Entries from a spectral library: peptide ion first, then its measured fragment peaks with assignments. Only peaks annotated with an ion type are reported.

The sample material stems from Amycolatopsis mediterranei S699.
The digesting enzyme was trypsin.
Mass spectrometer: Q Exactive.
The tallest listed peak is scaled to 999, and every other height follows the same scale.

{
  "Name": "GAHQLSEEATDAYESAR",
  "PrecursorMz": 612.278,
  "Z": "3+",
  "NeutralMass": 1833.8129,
  "msms": [[129.066, 87, "b2"], [136.076, 416, "imm Y"], [155.082, 124, "int. AT-H2O"], [158.092, 48, "y1-NH3"], [173.092, 90, "int. AT"], [175.118, 237, "y1"], [189.086, 161, "int. SE-CO"], [199.071, 125, "int. SE-H2O"], [217.081, 416, "int. SE"], [248.112, 67, "b3-H2O"], [259.092, 89, "int. EE"], [266.125, 221, "b3"], [270.108, 108, "int. ATD-H2O"], [288.119, 115, "int. ATD"], [333.187, 446, "y3"], [394.182, 298, "b4"], [417.690, 103, "b8-H2O++"], [426.695, 85, "b8++"], [444.216, 87, "y4-H2O"], [462.230, 688, "y4"], [507.264, 281, "b5"], [594.295, 175, "b6"], [625.293, 999, "y5"], [696.329, 773, "y6"], [705.329, 160, "b7-H2O"], [723.339, 279, "b7"], [811.356, 700, "y7"], [852.383, 351, "b8"], [912.403, 374, "y8"], [923.415, 190, "b9"], [983.437, 105, "y9"], [984.443, 106, "y9 13C"]]
}
Posterior probability: 0.99

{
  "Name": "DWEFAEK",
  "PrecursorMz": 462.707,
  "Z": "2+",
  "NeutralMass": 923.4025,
  "msms": [[84.081, 121, "imm K-NH3"], [88.039, 91, "a1"], [120.081, 123, "imm F"], [129.102, 323, "y1-H2O"], [147.112, 178, "y1"], [258.143, 125, "y2-H2O"], [274.117, 999, "a2"], [276.156, 122, "y2"], [284.102, 132, "b2-H2O"], [302.112, 159, "b2"], [347.192, 316, "y3"], [494.258, 362, "y4"], [605.289, 304, "y5-H2O"], [623.300, 754, "y5"]]
}
Posterior probability: 0.99

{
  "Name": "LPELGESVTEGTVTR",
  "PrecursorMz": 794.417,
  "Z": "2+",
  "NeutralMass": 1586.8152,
  "msms": [[175.119, 58, "y1"], [183.149, 168, "a2"], [211.144, 202, "b2"], [340.186, 763, "b3"], [425.275, 124, "a4"], [453.270, 124, "b4"], [526.250, 177, "int. PELGE"], [533.302, 207, "y5"], [737.873, 624, "y14++"], [763.394, 461, "y7"], [862.459, 182, "y8"], [949.494, 551, "y9"], [1135.561, 999, "y11"], [1248.641, 482, "y12"], [1377.680, 252, "y13"]]
}
Posterior probability: 0.99